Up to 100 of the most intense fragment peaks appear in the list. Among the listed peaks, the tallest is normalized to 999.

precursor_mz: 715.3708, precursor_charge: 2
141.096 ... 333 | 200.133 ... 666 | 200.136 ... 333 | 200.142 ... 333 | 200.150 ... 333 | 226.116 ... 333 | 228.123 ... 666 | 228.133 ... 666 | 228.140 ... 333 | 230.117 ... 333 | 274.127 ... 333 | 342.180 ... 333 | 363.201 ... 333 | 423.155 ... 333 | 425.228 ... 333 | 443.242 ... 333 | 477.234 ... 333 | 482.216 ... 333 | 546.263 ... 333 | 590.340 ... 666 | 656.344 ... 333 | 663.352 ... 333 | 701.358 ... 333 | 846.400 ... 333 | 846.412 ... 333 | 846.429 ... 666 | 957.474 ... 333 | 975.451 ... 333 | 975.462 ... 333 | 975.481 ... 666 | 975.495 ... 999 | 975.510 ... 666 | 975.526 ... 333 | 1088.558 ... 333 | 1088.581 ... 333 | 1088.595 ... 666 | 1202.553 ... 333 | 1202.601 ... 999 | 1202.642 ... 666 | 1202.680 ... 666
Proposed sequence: NINIEQQINTSR
Probability correct: 99%
Next best: none
Mods: none | Precursor error: -3.5 ppm | Backbone bonds with an ion: 6 of 11 | Protein: Phosphoglycerate dehydrogenase (CHLRE_07g344400v5, A0A2K3DKV5) | Protein positions: 439-450 | Species: Chlamydomonas reinhardtii | Peptide ends: one end was not made by the enzyme | Residues the ladder does not order: N1-I2, Q6-I8, T10-R12
Interpreted peaks:
m/z 363.201: y3 +TSR
m/z 477.234: y4 +N
m/z 846.429: y7 +QQI
m/z 975.481: y8 +E
m/z 1088.581: y9 +I
m/z 1202.601: y10 +N
m/z 228.133: b2 +NI
m/z 342.180: b3 +N
m/z 701.358: y6-NH3
m/z 957.474: y8-H2O
m/z 200.142: a2

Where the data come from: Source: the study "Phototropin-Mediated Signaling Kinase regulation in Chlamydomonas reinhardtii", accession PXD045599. Origin (species): Chlamydomonas reinhardtii. Digest: trypsin. The peptides were measured on TripleTOF 5600.